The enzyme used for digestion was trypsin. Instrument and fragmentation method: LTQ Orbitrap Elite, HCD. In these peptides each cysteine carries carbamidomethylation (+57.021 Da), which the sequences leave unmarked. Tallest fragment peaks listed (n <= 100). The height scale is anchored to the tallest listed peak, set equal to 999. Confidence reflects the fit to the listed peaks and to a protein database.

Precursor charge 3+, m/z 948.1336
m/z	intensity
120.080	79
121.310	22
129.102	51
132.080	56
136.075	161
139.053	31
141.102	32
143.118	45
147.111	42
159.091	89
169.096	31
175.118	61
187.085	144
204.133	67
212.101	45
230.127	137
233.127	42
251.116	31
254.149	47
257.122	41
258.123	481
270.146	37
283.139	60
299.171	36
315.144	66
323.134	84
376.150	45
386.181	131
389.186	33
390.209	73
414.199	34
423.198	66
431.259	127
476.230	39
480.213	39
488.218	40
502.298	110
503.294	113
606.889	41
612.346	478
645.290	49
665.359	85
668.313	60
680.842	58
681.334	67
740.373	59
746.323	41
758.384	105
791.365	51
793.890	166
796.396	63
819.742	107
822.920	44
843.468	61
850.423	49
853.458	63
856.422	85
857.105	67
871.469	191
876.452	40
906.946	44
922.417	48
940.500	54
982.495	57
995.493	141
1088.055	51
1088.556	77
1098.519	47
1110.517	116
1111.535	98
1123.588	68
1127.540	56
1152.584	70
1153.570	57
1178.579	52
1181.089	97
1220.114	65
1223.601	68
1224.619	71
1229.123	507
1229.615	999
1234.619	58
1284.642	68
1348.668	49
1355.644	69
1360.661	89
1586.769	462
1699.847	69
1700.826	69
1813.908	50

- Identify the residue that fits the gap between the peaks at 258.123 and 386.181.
  They sit 128.058 apart, and that matches glutamine (Q) (residue mass 128.059).

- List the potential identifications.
  AWQPGGAGTGFLLPEHLDAQMYAGGIGK (prob. 99%)

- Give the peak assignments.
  {"y1 +K": 147.111, "y2 +G": 204.133, "y5 +GGI": 431.259, "y6 +A": 502.298, "y7 +Y": 665.359, "y8 +M": 796.396, "y10 +AQ": 995.493, "y11 +D": 1110.517, "y12 +L": 1223.601, "y13 +H": 1360.661, "y13++": 680.842, "y15 +PE": 1586.769, "y15++": 793.890, "y16 +L": 1699.847, "y16++": 850.423, "y21++": 1088.055, "y25++": 1229.123, "y25+++": 819.742, "b2 +AW": 258.123, "b3 +Q": 386.181, "b7": 668.313, "b27++": 1348.668, "y1-H2O": 129.102, "y25-H2O++": 1220.114, "y26-NH3++": 1284.642, "a2": 230.127, "internal PGG": 212.101, "internal QPG": 283.139, "internal AGGI": 299.171, "internal WQ": 315.144, "imm(F)": 120.080, "imm(Y)": 136.075, "imm(W)": 159.091, "y21++ 13C": 1088.556, "y25++ 13C": 1229.615}